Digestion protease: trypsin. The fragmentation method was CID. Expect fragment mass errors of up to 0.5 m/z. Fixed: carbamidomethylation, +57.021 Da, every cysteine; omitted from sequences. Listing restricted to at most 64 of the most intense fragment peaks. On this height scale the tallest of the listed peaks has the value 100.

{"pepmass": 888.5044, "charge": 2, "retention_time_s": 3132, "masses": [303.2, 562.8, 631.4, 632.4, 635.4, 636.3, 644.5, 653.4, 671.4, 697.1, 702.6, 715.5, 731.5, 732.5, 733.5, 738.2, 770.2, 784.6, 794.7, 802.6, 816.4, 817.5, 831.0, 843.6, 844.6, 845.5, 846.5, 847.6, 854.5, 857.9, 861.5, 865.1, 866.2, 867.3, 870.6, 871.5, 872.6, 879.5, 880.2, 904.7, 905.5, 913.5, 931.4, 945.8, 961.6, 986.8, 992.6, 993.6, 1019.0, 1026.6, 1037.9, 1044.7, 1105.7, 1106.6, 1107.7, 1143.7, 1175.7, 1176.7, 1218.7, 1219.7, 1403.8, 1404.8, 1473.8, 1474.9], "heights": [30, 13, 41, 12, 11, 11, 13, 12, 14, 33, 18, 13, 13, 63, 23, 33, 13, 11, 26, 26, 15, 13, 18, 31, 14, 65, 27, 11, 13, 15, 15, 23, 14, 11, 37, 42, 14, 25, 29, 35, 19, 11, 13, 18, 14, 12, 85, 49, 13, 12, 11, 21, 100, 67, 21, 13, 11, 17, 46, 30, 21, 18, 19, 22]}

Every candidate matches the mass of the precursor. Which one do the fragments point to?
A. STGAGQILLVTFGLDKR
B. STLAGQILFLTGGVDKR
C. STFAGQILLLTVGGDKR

STLAGQILFLTGGVDKR, listed as B.

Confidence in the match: 0.99
Peak assignments:
y2	303.2
y6	631.4
y6 M+1	632.4
b7-H2O	653.4
b7	671.4
y13^2	702.6
y7	732.5
y7 M+1	733.5
y14^2	738.2
b8	784.6
y15^2	794.7
y8	845.5
y8 M+1	846.5
parent-H2O^2	879.5
b9-H2O	913.5
b9	931.4
y9	992.6
y9 M+1	993.6
b10-H2O	1026.6
b10	1044.7
y10	1105.7
y10 M+1	1106.6
y11	1218.7
y11 M+1	1219.7
y13	1403.8
y13 M+1	1404.8
b15	1473.8
y14	1474.9